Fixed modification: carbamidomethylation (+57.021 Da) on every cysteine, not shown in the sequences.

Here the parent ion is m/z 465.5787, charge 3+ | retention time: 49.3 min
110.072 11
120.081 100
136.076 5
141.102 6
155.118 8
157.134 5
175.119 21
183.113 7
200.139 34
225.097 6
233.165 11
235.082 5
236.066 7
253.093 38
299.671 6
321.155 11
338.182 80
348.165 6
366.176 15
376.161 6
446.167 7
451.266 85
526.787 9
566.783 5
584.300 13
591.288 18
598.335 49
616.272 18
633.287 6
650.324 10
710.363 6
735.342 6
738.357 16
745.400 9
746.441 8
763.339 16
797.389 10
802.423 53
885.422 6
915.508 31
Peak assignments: y1+ (175.12) | y2+ (338.18) | y3+ (451.27) | y4+ (598.34) | y4++ (299.67) | y5+ (745.40) | y6+ (802.42) | y7+ (915.51) | y8++ (526.79) | y9++ (584.30) | b6+ (650.32) | b7+ (797.39) | y2-NH3+ (321.16) | a2+ (200.14) | int DH-CO (225.10) | int DH (253.09) | int IDH (366.18) | imm. H (110.07) | imm. F (120.08) | imm. Y (136.08)
Best candidate: NIDHLGFFIYR - 99%
Modifications: none
Molecular formula: C67H95N17O16
Calculated mass: 1393.7143 Da
Precursor mass error: +0.0 ppm
Bonds covered: 9 of 10
Protein's organism: Homo sapiens
Neutral mass: 1393.714 Da
Residues whose order the peaks leave open: N1-I2

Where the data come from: The biological material was derived from Homo sapiens. Acquired with HCD fragmentation.